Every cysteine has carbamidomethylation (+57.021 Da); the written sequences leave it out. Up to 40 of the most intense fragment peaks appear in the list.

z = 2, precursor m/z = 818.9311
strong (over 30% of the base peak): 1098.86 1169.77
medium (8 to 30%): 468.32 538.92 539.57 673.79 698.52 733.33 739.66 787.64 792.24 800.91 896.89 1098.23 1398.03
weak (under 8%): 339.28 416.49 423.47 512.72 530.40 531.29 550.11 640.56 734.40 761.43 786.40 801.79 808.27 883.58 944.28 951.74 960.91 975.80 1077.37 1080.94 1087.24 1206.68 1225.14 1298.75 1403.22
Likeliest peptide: [+26.0157]-VNVEAPDVNLEGLGGK
How sure: highly likely, 85%
Other contenders: none close
Mods: an acetaldehyde adduct on the N-terminus | Matched intensity: 57% | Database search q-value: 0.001 | Species: Homo sapiens | Neutral mass: 1635.848 Da | Order not shown by the fragments: V1-N2, P6-V8, L10-E11, G12-K16
Assignments:
1098.86,y11
1169.77,y12
787.64,y8
468.32,b4
673.79,y7
1398.03,y14
733.33,b7-H2O
539.57,b5
550.11,y11²⁺
339.28,b3
1206.68,b11
1298.75,y13

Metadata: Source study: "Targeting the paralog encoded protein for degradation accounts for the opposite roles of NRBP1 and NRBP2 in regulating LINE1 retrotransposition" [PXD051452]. The material is from Homo sapiens. Experimental condition: strain: MCF-7; material: cells; extract: immunoprecipitate, in-gel trypsin digest. Digestion was done with trypsin. Expect fragment mass errors of up to 0.5 m/z.